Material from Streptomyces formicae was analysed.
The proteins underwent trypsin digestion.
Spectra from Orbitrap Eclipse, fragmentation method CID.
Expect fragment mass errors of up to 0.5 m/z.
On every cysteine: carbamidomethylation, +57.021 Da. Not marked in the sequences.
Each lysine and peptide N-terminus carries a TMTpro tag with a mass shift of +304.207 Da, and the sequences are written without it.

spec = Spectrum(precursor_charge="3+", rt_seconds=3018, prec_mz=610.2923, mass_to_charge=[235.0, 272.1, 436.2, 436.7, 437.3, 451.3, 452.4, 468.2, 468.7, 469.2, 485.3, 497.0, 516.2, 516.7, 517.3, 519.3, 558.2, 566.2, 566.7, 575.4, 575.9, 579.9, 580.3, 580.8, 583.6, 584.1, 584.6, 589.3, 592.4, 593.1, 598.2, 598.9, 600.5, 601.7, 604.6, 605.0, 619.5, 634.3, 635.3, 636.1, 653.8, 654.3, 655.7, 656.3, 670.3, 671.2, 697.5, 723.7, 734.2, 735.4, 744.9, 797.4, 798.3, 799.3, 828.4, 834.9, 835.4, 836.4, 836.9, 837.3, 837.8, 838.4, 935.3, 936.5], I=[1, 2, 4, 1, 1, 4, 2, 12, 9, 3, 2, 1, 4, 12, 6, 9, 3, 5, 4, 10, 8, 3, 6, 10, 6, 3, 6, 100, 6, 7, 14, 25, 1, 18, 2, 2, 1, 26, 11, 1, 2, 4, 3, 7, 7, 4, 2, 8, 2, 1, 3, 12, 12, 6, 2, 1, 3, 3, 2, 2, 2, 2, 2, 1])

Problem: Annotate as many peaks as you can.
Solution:
- y10-H2O++, 589.3
- b3, 634.3
- y10++, 598.2
- y9++, 516.7
- y7, 798.3
- y8++, 468.2
- b4, 797.4
- b3 13C, 635.3
- b7++, 580.8
- b2, 519.3
- y6, 670.3
- y7 13C, 799.3
- y4, 436.2
- y6 13C, 671.2

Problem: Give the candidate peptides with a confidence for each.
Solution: VDDYPHQFSGGM(ox)R (0.99)

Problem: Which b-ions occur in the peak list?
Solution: b2, b3, b4 and b7.

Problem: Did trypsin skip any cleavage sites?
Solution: The peptide contains none.

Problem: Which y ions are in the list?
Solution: y4, y6, y7, y8, y9 and y10.